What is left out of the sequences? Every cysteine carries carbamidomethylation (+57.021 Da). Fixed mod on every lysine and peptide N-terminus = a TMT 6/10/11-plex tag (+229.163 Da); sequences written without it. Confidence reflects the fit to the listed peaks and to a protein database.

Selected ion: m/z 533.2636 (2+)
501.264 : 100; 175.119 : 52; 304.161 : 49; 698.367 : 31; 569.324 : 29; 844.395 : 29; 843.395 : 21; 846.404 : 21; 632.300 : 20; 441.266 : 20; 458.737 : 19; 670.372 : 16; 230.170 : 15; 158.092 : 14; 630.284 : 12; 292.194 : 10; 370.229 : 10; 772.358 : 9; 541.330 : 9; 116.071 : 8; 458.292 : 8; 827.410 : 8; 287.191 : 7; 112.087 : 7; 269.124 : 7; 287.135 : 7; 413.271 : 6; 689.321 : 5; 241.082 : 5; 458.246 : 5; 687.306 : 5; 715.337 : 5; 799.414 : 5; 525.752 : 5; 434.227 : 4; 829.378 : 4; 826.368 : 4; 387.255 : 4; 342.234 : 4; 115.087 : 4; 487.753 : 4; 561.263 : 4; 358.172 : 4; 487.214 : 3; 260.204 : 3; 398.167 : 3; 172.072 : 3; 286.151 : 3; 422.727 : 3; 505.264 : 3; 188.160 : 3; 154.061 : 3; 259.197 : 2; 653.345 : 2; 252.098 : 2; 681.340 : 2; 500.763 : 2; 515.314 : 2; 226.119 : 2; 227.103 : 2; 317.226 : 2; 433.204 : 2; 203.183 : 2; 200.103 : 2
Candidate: GM(+15.99)AQEER (very high, 99%)
Modifications: oxidation on M2
Molecular formula: C39[13C]4H73N12[15N]O16S
Precursor error: +0.3 ppm
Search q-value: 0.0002
Protein match: ATP-dependent RNA helicase DDX39A (DDX39A, O00148)
Protein positions: 319-325
Interpreted peaks:
| m/z | ion |
|---|---|
| 112.087 | immonium R-NH3 |
| 158.092 | y1-NH3 |
| 175.119 | y1 |
| 230.170 | cleaved tag |
| 259.197 | a1 |
| 286.151 | y2-H2O |
| 287.135 | y2-NH3 |
| 287.191 | b1 |
| 304.161 | y2 |
| 370.229 | b2-CH4SO |
| 433.204 | y3 |
| 434.227 | b2 |
| 441.266 | b3-CH4SO |
| 501.264 | p-CH4SO^2 |
| 505.264 | b3 |
| 561.263 | y4 |
| 569.324 | b4-CH4SO |
| 632.300 | y5 |
| 698.367 | b5-CH4SO |
| 715.337 | y6-CH4SO |
| 827.410 | b6-CH4SO |

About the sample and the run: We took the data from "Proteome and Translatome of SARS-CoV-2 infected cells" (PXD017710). Organism: Homo sapiens. Sample conditions: run type: fraction series; material: cells; fraction: 1. Protease used: trypsin. Instrument: Q Exactive HF (fragmentation by HCD).